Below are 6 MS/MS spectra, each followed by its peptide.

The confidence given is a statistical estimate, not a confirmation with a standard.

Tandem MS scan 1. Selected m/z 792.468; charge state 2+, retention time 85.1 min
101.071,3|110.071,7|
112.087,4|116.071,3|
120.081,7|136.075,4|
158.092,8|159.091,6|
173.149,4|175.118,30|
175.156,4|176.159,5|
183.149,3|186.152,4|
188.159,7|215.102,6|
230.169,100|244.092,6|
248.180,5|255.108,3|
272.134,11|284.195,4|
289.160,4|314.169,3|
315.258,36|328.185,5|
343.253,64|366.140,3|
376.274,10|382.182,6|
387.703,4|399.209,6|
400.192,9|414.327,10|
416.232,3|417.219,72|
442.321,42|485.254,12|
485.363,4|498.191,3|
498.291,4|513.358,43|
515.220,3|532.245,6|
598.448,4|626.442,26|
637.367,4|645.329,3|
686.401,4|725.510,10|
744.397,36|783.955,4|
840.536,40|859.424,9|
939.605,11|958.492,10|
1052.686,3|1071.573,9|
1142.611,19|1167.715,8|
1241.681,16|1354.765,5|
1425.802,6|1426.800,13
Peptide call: [TMT6plex]-LVAIVDVIDQNR [0.99]
PTMs: a TMT 6/10/11-plex tag on the N-terminus | Calculated monoisotopic mass: 1582.9245 Da
Labelled peaks: cleaved tag at 230.169; y3 at 417.219; b1 at 343.253; b3 at 513.358; b2 at 442.321; b6 at 840.536; y6 at 744.397; a1 at 315.258; y1 at 175.118; b4 at 626.442; y10 at 1142.611; y11 at 1241.681; b7 at 939.605; y2-NH3 at 272.134; y8 at 958.492; b5 at 725.510; a2 at 414.327; y7 at 859.424; y3-NH3 at 400.192; y9 at 1071.573; y1-NH3 at 158.092; b9 at 1167.715; internal-DQ at 244.092; internal-VD at 215.102; y3-H2O at 399.209; y4 at 532.245; internal-IVD at 328.185; y2 at 289.160; a3 at 485.363; a4 at 598.448; immonium R-NH3 at 112.087; internal-VAI at 284.195; p-NH3(2+) at 783.955; b8 at 1052.686; y4-NH3 at 515.220; y5 at 645.329; immonium Q at 101.071; internal-VDV at 314.169

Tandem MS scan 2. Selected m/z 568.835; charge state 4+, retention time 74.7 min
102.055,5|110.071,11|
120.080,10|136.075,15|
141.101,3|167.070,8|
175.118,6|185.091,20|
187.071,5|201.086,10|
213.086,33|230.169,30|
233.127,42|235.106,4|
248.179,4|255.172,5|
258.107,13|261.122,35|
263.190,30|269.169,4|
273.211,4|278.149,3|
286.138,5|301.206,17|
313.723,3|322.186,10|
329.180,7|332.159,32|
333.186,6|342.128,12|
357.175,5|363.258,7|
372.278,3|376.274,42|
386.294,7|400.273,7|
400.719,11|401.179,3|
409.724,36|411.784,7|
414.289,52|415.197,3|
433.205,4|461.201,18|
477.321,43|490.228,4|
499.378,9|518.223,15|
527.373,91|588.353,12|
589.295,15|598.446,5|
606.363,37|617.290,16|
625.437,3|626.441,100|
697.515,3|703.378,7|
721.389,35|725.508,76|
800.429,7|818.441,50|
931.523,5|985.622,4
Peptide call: [TMT6plex]-ALIVVPYAEGVIPDETK[TMT6plex] [0.99]
PTMs: a TMT 6/10/11-plex tag on the N-terminus and a TMT 6/10/11-plex tag on K17 | Calculated monoisotopic mass: 2271.3132 Da
Labelled peaks: b4 at 626.441; b3 at 527.373; b5 at 725.508; b2 at 414.289; y5 at 818.441; y2 at 477.321; internal-PY-CO at 233.127; y1 at 376.274; y3 at 606.363; y5(2+) at 409.724; y4 at 721.389; internal-PY at 261.122; internal-PD at 213.086; internal-PYA at 332.159; cleaved tag at 230.169; internal-PD-CO at 185.091; internal-PYAE at 461.201; b1 at 301.206; internal-PYAEGV at 617.290; internal-PYAEG at 518.223; immonium Y at 136.075; internal-AEG at 258.107; y3-H2O at 588.353; internal-PDE at 342.128; y5-H2O(2+) at 400.719; internal-AE at 201.086; a3 at 499.378; a2 at 386.294; y5-H2O at 800.429; y4-H2O at 703.378; internal-AEGV at 357.175; immonium E at 102.055; internal-EG at 187.071; y6 at 931.523; a4 at 598.446; internal-EGV at 286.138; b7 at 985.622; internal-YA at 235.106; a1 at 273.211; a5 at 697.515

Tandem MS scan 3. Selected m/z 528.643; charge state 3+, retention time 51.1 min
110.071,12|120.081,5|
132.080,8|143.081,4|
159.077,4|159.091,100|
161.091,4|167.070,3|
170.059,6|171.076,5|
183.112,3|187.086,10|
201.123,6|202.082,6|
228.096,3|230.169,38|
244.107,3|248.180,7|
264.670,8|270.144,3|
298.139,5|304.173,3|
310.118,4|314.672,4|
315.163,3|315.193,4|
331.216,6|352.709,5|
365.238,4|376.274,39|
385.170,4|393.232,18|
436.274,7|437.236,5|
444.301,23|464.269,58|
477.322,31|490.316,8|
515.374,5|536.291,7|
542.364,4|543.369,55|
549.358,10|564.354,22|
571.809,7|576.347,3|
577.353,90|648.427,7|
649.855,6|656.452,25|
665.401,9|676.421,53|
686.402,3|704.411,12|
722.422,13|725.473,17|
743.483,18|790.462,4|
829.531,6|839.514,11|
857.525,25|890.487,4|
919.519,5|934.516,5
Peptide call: [TMT6plex]-YALVWGTSTK[TMT6plex] [0.99]
PTMs: a TMT 6/10/11-plex tag on the N-terminus and a TMT 6/10/11-plex tag on K10 | Calculated monoisotopic mass: 1582.9125 Da
Labelled peaks: immonium W at 159.091; b3 at 577.353; b2 at 464.269; b4 at 676.421; y1 at 376.274; cleaved tag at 230.169; y2 at 477.322; y3 at 564.354; b1 at 393.232; y5 at 722.422; y5-H2O at 704.411; a3 at 549.358; y4 at 665.401; a2 at 436.274; a4 at 648.427; b6 at 919.519; y5-H2O(2+) at 352.709; a1 at 365.238; internal-GT at 159.077; y6-H2O at 890.487; internal-WG at 244.107

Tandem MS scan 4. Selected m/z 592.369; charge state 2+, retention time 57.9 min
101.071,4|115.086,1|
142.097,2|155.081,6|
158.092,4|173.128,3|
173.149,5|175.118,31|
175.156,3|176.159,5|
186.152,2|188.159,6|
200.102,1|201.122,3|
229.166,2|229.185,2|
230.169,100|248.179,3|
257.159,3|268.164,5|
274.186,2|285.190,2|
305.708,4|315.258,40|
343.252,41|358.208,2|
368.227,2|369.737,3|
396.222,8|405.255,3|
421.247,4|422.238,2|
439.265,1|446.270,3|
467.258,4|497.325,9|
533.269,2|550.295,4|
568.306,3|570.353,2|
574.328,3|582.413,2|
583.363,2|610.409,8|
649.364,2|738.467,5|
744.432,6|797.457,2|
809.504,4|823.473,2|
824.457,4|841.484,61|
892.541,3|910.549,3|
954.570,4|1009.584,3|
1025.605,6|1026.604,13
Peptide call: [TMT6plex]-LPGLQATVR [0.99]
PTMs: a TMT 6/10/11-plex tag on the N-terminus | Calculated monoisotopic mass: 1182.7287 Da
Labelled peaks: cleaved tag at 230.169; y8 at 841.484; b1 at 343.252; a1 at 315.258; y1 at 175.118; b3 at 497.325; internal-PGLQ at 396.222; b4 at 610.409; internal-PG at 155.081; y7 at 744.432; b5 at 738.467; internal-PGL at 268.164; y8(2+) at 421.247; y1-NH3 at 158.092; internal-PGLQA at 467.258; immonium Q at 101.071; y8-NH3 at 824.457; b6 at 809.504; b7-H2O at 892.541; y2-NH3 at 257.159; b7 at 910.549; internal-TV at 201.122; internal-TV-CO at 173.128; y4 at 446.270; internal-PGLQAT at 568.306; y5 at 574.328; y2 at 274.186; y8-H2O at 823.473; a4 at 582.413; p-H2O(2+) at 583.363; y3-NH3 at 358.208; internal-QA at 200.102

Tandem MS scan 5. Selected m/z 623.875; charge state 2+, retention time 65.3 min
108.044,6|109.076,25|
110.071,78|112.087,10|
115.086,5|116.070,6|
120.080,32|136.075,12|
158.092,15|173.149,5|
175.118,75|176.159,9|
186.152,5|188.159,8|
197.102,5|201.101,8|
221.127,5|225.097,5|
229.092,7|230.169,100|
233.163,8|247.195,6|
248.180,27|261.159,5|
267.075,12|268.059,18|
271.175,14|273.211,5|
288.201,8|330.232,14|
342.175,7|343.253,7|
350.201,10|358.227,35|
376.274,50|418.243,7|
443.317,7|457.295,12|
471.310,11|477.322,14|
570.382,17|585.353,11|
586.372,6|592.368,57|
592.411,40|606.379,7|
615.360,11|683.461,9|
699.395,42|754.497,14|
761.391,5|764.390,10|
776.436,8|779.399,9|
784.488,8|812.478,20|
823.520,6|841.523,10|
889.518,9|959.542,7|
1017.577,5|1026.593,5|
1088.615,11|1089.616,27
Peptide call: [TMT6plex]-QINNIFLR [0.99]
PTMs: a TMT 6/10/11-plex tag on the N-terminus | Calculated monoisotopic mass: 1245.7396 Da
Labelled peaks: cleaved tag at 230.169; y1 at 175.118; b4 at 699.395; b1 at 358.227; immonium F at 120.080; b5 at 812.478; y1-NH3 at 158.092; y2-NH3 at 271.175; a1 at 330.232; b2 at 471.310; b3 at 585.353; p-NH3(2+) at 615.360; immonium R-NH3 at 112.087; y7 at 889.518; a5 at 784.488; y6 at 776.436; y2 at 288.201; internal-INN at 342.175; b6 at 959.542; a2 at 443.317; y3-NH3 at 418.243

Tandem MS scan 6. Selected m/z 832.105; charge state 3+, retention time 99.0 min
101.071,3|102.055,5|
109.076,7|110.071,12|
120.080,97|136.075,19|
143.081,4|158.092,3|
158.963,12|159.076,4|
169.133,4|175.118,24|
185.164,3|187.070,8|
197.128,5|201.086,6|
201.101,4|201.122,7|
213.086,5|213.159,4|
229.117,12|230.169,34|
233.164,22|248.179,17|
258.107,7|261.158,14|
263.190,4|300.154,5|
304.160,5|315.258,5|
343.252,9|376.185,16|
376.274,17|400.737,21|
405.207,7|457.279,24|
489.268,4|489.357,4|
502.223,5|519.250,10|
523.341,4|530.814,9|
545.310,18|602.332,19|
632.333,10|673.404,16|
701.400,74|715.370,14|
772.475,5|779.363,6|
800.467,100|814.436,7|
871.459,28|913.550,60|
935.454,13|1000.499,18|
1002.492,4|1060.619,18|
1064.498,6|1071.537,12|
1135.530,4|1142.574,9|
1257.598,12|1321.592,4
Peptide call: [TMT6plex]-ISDGVVLFIDAAEGVM[Oxidation]LNTER [0.99]
PTMs: a TMT 6/10/11-plex tag on the N-terminus and oxidation on M16 | Calculated monoisotopic mass: 2493.2988 Da
Labelled peaks: b6 at 800.467; immonium F at 120.080; b5 at 701.400; b7 at 913.550; cleaved tag at 230.169; y8-CH4SO at 871.459; y1 at 175.118; internal-LF-CO at 233.164; b4 at 602.332; b3 at 545.310; b8 at 1060.619; y9-CH4SO at 1000.499; internal-FID at 376.185; a5 at 673.404; y6-CH4SO at 715.370; internal-LF at 261.158; y8 at 935.454; internal-ID at 229.117; y12-CH4SO at 1257.598; y10-CH4SO at 1071.537; y4 at 519.250; y5 at 632.333; b1 at 343.252; y11-CH4SO at 1142.574; internal-DA at 187.070; y7-CH4SO at 814.436; internal-DAA at 258.107; internal-ID-CO at 201.122; y3 at 405.207; internal-AE at 201.086; y6 at 779.363; y9 at 1064.498; y4-NH3 at 502.223; internal-IDA at 300.154; immonium E at 102.055; y2 at 304.160; a6 at 772.475; a1 at 315.258; internal-VL at 213.159; internal-LFID at 489.268; y12 at 1321.592; internal-AA at 143.081; y10 at 1135.530; internal-DA-CO at 159.076; internal-VL-CO at 185.164; y1-NH3 at 158.092

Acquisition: Sample from Mus musculus. Sample details: material: CD4+ T cell blasts; extract: streptavidin affinity purification; mixed: p110δ-AviTag vs control pull-down, unstimulated vs TCR-stimulated. Enzyme: trypsin. Mass spectrometer: Q Exactive Plus. Fragmentation method: HCD.